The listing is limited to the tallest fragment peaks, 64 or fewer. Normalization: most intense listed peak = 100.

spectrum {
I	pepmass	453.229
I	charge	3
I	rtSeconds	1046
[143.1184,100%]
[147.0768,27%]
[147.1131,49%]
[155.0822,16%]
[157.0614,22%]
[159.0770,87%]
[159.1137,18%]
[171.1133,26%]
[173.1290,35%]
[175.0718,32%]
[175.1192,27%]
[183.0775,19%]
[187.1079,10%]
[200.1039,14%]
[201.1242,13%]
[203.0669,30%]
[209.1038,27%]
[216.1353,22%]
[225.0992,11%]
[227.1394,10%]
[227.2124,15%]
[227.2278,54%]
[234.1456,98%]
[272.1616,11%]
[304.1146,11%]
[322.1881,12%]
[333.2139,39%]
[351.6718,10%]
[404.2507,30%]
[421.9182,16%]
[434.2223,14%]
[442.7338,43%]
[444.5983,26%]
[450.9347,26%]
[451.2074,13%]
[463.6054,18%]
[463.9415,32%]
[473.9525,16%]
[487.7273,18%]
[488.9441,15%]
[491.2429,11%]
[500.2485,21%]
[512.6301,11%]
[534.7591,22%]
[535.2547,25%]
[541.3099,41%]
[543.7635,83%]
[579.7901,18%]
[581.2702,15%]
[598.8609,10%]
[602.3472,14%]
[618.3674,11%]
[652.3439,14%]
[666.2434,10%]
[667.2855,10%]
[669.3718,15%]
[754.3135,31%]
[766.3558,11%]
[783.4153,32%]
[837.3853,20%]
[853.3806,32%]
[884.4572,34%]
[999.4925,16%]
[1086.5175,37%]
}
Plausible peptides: {"TGLSDTNQHAVSK": "confident, 99%"}
PTMs: none; Share of listed intensity explained: 64%; Bonds covered: 11 of 12; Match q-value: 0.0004; Measured neutral mass: 1356.665 Da
Fragment ions: {"147.1131": "y(1)", "234.1456": "y(2)", "333.2139": "y(3)", "404.2507": "y(4)", "541.3099": "y(5)", "669.3718": "y(6)", "783.4153": "y(7)", "884.4572": "y(8)", "442.7338": "y(8)(2+)", "999.4925": "y(9)", "500.2485": "y(9)(2+)", "1086.5175": "y(10)", "543.7635": "y(10)(2+)", "159.0770": "b(2)", "272.1616": "b(3)", "216.1353": "y(2)-H2O", "652.3439": "y(6)-NH3", "434.2223": "y(8)-NH3(2+)", "491.2429": "y(9)-H2O(2+)", "534.7591": "y(10)-H2O(2+)", "535.2547": "y(10)-NH3(2+)", "143.1184": "internal GL-CO", "159.1137": "internal VS-CO", "171.1133": "internal GL", "173.1290": "internal LS-CO", "175.0718": "internal SD-CO", "187.1079": "internal VS", "201.1242": "internal LS", "203.0669": "internal SD", "209.1038": "internal HA", "304.1146": "internal SDT", "451.2074": "internal NQHA"}

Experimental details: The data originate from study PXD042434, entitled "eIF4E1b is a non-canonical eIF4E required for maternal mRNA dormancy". The sample under study is from Danio rerio. The digestion used trypsin. Peptides were fragmented with HCD.